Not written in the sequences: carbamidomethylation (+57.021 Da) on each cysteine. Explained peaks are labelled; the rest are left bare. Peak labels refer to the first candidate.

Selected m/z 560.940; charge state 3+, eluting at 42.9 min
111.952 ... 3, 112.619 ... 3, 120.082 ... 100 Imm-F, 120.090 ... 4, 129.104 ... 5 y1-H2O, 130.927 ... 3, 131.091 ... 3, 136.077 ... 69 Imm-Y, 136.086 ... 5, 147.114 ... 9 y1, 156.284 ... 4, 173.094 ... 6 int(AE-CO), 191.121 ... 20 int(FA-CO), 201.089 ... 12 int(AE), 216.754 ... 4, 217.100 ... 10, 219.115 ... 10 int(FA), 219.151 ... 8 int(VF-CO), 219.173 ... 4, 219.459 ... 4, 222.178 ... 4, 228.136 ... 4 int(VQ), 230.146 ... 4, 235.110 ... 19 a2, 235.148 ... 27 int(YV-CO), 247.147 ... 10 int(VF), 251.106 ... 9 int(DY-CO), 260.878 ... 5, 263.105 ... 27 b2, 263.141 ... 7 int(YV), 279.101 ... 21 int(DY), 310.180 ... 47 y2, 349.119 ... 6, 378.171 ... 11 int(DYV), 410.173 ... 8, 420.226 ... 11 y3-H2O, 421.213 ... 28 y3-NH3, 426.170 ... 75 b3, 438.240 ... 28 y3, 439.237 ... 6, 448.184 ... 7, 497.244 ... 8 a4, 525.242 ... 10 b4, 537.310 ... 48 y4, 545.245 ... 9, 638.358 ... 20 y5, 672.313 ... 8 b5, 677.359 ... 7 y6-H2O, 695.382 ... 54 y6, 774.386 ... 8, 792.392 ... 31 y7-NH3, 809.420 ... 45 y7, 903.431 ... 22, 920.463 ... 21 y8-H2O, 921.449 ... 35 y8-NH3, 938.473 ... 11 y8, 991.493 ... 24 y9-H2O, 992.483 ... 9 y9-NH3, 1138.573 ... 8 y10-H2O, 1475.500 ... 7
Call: FDYVFAENGTVQYK
Estimated probability: 99%
PTMs: none
Chemical formula: C79H109N17O24
Bond coverage: 12 of 13
From protein: Phosphomannomutase 1 (PMM1, Q92871)
Location: 73-86
Observed mass: 1679.798 Da

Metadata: Sample from Homo sapiens. Proteins were digested with trypsin. Fragmented by HCD.